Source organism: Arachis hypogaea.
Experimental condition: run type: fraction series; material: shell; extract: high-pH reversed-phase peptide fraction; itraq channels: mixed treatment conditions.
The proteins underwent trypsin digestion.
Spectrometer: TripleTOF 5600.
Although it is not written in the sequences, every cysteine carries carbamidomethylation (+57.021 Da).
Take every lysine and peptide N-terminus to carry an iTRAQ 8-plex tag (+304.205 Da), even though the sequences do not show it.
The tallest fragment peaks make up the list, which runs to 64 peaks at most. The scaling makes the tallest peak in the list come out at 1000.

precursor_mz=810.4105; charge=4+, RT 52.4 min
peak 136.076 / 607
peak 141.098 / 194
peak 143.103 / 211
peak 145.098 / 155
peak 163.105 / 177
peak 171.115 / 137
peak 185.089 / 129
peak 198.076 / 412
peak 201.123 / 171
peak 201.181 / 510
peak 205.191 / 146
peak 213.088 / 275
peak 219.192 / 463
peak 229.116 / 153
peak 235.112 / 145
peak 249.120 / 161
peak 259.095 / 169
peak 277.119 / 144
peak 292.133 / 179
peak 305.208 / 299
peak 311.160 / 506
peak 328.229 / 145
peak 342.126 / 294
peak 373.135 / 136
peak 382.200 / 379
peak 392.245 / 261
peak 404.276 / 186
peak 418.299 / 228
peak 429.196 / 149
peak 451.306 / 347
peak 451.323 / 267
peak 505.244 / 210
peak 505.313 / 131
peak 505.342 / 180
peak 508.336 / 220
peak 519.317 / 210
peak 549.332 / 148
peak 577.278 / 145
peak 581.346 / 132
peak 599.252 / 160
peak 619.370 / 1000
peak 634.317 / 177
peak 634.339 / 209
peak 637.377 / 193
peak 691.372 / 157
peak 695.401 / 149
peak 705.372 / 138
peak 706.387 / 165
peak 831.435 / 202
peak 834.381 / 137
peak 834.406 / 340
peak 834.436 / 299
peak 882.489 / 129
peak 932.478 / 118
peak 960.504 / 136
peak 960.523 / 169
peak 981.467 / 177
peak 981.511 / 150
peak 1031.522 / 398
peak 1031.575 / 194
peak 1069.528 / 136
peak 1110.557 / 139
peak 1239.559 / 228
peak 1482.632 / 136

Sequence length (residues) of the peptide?
Residues: 24.

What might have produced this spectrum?
VDDAEFEENEVYAIDIVTSTGEGK
ID confidence: 99%
Competing matches: -

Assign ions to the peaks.
y(1) = 451.323, y(2) = 508.336, y(3) = 637.377, y(6) = 882.489, b(1) = 404.276, b(2) = 519.317, b(3) = 634.339, b(4) = 705.372, b(5) = 834.406, b(6) = 981.467, b(8) = 1239.559, b(10) = 1482.632, y(3)-H2O = 619.370, internal-EEN = 373.135, imm. Y = 136.076, intact tag = 305.208

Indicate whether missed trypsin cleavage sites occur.
None.

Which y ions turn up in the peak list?
y1, y2, y3 and y6.